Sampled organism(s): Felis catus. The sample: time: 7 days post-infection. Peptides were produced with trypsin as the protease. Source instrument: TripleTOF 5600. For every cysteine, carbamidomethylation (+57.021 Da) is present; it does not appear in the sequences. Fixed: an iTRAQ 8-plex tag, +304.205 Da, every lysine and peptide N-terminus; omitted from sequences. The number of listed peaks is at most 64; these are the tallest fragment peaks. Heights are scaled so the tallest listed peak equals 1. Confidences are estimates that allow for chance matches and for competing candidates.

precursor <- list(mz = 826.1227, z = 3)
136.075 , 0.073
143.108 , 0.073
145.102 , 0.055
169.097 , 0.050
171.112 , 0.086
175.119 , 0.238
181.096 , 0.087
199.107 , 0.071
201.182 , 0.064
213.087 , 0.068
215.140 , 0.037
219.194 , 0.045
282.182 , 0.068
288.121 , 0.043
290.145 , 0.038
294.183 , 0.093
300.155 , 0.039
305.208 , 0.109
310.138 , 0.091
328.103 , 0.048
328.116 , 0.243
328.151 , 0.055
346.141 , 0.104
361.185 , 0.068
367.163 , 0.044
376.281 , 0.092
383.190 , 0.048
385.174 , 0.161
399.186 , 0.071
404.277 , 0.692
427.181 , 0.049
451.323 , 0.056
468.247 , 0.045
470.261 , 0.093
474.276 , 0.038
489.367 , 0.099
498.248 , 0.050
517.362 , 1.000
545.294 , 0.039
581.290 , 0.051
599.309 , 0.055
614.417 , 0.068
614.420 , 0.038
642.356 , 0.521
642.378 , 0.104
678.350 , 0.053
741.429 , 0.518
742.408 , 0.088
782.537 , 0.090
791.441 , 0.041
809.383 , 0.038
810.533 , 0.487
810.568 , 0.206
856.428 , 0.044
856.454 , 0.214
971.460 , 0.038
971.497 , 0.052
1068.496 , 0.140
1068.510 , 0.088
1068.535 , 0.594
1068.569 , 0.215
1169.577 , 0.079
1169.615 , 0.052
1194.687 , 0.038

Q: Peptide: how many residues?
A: The peptide is 21 residues long.

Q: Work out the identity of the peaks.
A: y1 (175.119), y2 (290.145), y3 (361.185), y3++ (181.096), y4 (474.276), y5 (545.294), y6 (642.356), y7 (741.429), y8 (856.454), y9 (971.497), y10 (1068.535), y11 (1169.577), b1 (404.277), b2 (517.362), b3 (614.417), b5 (810.533), b9 (1194.687), a1 (376.281), a2 (489.367), int PA (169.097), int GL (171.112), int PT (199.107), int PD (213.087), int LT (215.140), int PAL (282.182), int TEG (288.121), int PPV (294.183), int EGL (300.155), int PTE-H2O (310.138), int PDD (328.116), int PTE (328.151), int DVPA (383.190), int PTEG (385.174), int PDDV (427.181), int PALAD (468.247), int PVPTEG (581.290)

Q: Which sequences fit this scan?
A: VLPPVPTEGLTPDDVPALADR
Confidence in the match: almost certain
Alternatives: none found

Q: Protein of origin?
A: 1-acyl-sn-glycerol-3-phosphate acyltransferase (AGPAT1, A0ABI8A727), residues 247 to 267.

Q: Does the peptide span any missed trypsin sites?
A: Zero.

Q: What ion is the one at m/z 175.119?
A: The peak at m/z 175.119 belongs to y1, i.e. the last residue (R), charge 1+.

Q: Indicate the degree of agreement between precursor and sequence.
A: That is an error of -2.6 ppm, since the calculated m/z is 826.1249.